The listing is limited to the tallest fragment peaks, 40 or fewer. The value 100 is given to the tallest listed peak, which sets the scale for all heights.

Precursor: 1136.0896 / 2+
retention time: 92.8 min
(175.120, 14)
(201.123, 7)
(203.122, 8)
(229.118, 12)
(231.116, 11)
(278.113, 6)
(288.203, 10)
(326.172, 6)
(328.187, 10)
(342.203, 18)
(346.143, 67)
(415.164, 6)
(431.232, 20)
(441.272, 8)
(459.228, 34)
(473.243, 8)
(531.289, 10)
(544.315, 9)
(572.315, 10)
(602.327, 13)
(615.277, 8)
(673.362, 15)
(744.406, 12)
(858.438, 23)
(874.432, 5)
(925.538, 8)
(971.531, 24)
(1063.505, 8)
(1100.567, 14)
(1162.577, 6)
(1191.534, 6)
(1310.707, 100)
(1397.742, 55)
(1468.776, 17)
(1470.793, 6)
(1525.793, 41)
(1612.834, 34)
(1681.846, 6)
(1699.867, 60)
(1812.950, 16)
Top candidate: MVDLLSSGASPLELNAAANEIR
Probability correct: 0.99
Chemical formula: C96H163N27O34S | Bonds covered: 18 of 21 | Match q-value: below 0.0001 | Species: Myxococcus xanthus | Order not shown by the fragments: M1-V2, P11-L12, N19-E20
Marked peaks:
(175.120, 14) (y1)
(201.123, 7) (internal-LS)
(203.122, 8) (a2)
(229.118, 12) (internal-DL)
(231.116, 11) (b2)
(278.113, 6) (?)
(288.203, 10) (y2)
(326.172, 6) (?)
(328.187, 10) (internal-VDL)
(342.203, 18) (internal-DLL)
(346.143, 67) (b3)
(415.164, 6) (?)
(431.232, 20) (a4)
(441.272, 8) (internal-VDLL)
(459.228, 34) (b4)
(473.243, 8) (?)
(531.289, 10) (y4)
(544.315, 9) (a5)
(572.315, 10) (b5)
(602.327, 13) (y5)
(615.277, 8) (?)
(673.362, 15) (y6)
(744.406, 12) (y7)
(858.438, 23) (y8)
(874.432, 5) (b9)
(925.538, 8) (?)
(971.531, 24) (y9)
(1063.505, 8) (?)
(1100.567, 14) (y10)
(1162.577, 6) (?)
(1191.534, 6) (?)
(1310.707, 100) (y12)
(1397.742, 55) (y13)
(1468.776, 17) (y14)
(1470.793, 6) (?)
(1525.793, 41) (y15)
(1612.834, 34) (y16)
(1681.846, 6) (y17-18)
(1699.867, 60) (y17)
(1812.950, 16) (y18)

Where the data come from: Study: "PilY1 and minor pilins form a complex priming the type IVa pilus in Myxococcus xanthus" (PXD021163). Species of origin: Myxococcus xanthus DK 1622. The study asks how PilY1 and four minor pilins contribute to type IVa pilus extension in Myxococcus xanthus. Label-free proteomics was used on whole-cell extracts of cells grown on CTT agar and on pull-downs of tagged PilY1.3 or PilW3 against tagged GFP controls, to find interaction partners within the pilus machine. Sample details: strain: DK1622 derivative. Digest: trypsin. Tandem mass spectra were obtained on Q Exactive.